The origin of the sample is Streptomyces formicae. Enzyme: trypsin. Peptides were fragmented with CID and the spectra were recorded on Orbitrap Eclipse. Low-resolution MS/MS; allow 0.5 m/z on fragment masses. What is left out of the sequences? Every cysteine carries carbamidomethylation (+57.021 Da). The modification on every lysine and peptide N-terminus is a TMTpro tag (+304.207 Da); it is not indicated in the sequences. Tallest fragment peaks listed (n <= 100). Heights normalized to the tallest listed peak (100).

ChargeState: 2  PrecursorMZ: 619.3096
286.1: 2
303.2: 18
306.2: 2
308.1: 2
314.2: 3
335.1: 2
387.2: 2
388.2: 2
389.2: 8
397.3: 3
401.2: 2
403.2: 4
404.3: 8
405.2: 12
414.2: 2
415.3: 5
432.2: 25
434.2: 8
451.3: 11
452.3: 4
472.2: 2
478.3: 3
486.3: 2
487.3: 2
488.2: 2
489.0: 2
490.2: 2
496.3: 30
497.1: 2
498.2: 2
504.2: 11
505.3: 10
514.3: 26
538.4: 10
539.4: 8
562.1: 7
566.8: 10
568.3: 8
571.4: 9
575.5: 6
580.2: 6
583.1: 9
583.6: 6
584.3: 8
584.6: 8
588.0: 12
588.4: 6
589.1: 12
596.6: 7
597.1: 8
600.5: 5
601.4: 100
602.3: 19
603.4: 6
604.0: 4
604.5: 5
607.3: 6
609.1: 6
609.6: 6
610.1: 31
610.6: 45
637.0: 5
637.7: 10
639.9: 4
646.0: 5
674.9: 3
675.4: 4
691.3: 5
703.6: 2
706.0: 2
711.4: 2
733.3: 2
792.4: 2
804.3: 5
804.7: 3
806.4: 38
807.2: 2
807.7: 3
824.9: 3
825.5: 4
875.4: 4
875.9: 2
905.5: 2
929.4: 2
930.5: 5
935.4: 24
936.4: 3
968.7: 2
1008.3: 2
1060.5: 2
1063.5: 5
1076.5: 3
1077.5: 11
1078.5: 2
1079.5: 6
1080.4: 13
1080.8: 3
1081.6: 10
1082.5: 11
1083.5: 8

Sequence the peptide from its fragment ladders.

The precursor is at m/z 619.3096, its charge is 2+, and its neutral mass is 1236.605 Da.

y series, C-terminal residue first, counted from water plus a proton (19.018):
y2 303.2: +284.2 = tentatively F + H, or H + M(+15.99), or Q + R, order unknown
y3 432.2: +129.0 = E
y5 733.3: +301.1 = tentatively D + W, order unknown
y6 804.3: +71.0 = A
What is left from the last y ion to MH+: 433.3 = E with the terminal +304.21

Series: b; read from: N-terminus; start: a proton (1.007):
b1 434.2: +433.2 = E with the terminal +304.21
b2 505.3: +71.1 = A
b3 691.3: +186.0 = W
b4 806.4: +115.1 = D
b5 935.4: +129.0 = E
b6 1063.5: +128.1 = Q
Gap from the last b ion to MH+ - H2O: 156.1 = R

The peptide in the match is EAWDEQR, at 1236.606 Da by calculation.

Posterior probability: 0.99
Identified fragments: {"303.2": "y(2)", "415.3": "y(3)-NH3", "432.2": "y(3)", "434.2": "b(1)", "505.3": "b(2)", "610.6": "prec-H2O++", "691.3": "b(3)", "733.3": "y(5)", "804.3": "y(6)", "806.4": "b(4)", "935.4": "b(5)", "936.4": "b(5) M+1", "1063.5": "b(6)"}